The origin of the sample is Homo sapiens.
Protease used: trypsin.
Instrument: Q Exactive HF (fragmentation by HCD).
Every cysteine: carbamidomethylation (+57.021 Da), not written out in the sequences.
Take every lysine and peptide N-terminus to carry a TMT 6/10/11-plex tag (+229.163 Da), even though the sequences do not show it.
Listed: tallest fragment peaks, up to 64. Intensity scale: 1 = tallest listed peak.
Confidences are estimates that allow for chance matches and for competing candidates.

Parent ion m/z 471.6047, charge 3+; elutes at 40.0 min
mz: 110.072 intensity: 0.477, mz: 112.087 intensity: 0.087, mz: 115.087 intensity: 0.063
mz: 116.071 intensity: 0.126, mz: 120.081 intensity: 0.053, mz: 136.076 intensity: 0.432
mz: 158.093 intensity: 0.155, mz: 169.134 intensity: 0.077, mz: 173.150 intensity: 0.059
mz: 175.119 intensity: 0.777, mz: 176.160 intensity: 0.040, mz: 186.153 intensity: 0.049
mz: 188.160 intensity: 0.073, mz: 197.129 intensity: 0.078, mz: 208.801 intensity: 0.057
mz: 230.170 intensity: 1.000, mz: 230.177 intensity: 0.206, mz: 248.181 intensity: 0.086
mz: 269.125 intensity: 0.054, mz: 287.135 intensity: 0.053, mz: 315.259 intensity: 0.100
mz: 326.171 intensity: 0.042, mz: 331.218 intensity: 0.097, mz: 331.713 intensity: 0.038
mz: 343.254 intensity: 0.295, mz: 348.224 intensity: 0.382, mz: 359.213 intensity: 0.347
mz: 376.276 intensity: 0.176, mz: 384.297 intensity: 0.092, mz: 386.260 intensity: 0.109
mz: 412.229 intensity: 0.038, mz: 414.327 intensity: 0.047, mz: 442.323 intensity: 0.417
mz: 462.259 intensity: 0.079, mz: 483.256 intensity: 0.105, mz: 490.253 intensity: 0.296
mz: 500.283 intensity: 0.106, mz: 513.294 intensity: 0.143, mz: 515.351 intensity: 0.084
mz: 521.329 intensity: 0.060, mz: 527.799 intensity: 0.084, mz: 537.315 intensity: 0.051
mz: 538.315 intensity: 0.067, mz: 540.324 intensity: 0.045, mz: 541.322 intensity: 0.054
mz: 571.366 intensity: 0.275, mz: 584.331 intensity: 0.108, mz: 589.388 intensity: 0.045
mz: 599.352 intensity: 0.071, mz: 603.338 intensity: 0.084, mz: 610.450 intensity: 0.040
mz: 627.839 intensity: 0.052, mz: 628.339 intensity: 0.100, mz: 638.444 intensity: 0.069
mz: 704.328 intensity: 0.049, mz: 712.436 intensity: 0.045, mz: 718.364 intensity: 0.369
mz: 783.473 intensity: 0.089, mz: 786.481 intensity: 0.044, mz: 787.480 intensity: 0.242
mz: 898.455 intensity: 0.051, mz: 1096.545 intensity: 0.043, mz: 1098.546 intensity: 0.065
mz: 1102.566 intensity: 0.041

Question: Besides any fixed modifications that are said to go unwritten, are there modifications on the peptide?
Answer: No, none to report.

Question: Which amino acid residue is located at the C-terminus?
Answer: Arginine (R).

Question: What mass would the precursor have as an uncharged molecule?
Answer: 1411.792 Da, calculated as (m/z − 1.00728) × 3.

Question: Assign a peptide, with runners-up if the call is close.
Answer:
1) EMLDYKR (95%)

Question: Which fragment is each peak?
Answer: whole tag (230.17) | y1 (175.12) | imm(Y) (136.08) | y3^2+ (348.22) | b4 (718.36) | b1 (359.21) | b2 (490.25) | y1-17 (158.09) | a1 (331.22) | imm(R-17) (112.09) | b3 (603.34) | y2-17 (515.35) | y6^2+ (527.80) | a2 (462.26)

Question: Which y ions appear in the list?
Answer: y1, y3 and y6.

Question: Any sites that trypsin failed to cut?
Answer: 1, located after K6.